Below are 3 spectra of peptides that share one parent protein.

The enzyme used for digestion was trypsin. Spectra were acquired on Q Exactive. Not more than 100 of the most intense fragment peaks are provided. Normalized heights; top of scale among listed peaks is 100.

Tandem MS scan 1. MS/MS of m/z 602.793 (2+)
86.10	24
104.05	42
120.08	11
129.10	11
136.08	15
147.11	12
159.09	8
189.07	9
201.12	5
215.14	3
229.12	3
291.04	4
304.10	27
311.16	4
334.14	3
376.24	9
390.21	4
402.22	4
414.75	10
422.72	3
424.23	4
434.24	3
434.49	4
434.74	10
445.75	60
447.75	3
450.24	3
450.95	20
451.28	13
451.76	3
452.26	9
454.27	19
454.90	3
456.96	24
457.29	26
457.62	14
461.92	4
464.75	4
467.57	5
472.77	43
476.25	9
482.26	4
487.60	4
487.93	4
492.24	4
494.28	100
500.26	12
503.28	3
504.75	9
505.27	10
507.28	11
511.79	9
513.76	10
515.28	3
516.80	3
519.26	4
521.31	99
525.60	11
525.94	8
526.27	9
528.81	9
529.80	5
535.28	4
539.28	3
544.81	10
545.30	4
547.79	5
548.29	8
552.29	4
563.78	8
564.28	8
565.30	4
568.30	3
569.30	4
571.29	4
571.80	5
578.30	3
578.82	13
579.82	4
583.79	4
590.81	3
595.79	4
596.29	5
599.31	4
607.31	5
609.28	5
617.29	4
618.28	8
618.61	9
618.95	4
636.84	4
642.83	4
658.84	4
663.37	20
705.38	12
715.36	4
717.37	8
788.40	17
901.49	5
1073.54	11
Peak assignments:
104.05: immonium M
304.10: b3
86.10: immonium L/I
788.40: y7
147.11: y1
1073.54: y10
129.10: y1-H2O
189.07: b2
159.09: immonium W
717.37: y6
901.49: y8
390.21: y3
First choice: MGDLANNVGWK [almost certain, 99%]

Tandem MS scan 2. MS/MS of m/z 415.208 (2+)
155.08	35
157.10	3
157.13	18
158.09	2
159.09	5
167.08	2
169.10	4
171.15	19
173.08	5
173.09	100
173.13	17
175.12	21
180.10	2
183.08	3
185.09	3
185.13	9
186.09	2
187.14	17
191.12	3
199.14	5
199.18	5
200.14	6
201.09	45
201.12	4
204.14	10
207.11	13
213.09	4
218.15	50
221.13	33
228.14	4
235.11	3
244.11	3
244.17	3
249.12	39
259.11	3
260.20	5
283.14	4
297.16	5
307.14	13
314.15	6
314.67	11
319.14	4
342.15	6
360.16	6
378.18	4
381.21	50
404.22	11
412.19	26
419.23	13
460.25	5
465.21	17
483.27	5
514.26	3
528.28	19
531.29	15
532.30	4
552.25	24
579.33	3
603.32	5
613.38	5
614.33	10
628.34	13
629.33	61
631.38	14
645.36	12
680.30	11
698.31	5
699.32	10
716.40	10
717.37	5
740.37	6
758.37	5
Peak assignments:
173.09: a2
629.33: y5
218.15: y2
381.21: y3
201.09: b2
412.19: int. TFY
528.28: y4
200.14: y2-H2O
740.37: y6-H2O
758.37: y6
201.12: y2-NH3
183.08: b2-H2O
First choice: AETFYAK [almost certain, 99%]

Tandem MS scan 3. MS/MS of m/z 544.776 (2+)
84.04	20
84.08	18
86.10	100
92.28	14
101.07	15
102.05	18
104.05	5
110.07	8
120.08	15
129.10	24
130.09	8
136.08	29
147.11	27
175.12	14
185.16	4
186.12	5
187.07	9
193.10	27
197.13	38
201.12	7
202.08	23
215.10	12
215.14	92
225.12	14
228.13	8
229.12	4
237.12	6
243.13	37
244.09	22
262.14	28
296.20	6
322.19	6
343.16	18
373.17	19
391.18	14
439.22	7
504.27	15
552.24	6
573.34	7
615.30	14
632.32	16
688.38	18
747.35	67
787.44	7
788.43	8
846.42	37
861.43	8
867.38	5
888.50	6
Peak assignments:
86.10: immonium L/I
215.14: a2
747.35: y6
243.13: b2
846.42: y7
262.14: y2
147.11: y1
129.10: y1-H2O
244.09: int. DQ
84.04: immonium E-H2O
373.17: y3-H2O
84.08: immonium K-NH3
343.16: int. VDQ
102.05: a1
632.32: y5
504.27: y4
101.07: immonium Q
615.30: y5-NH3
225.12: b2-H2O
391.18: y3
215.10: int. VD
130.09: y1-NH3
439.22: b4-H2O
First choice: ELVDQLEDK [almost certain, 99%]

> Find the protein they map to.
RL13A, ribosomal protein 13A 60S large ribosomal subunit (RL13A, B8C0R3, Thalassiosira pseudonana).

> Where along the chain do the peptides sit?
MGDLANNVGWK (138-148), ELVDQLEDK (151-159), AETFYAK (164-170).

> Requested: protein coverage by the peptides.
The coverage comes to 27 of 201 residues, or 13%.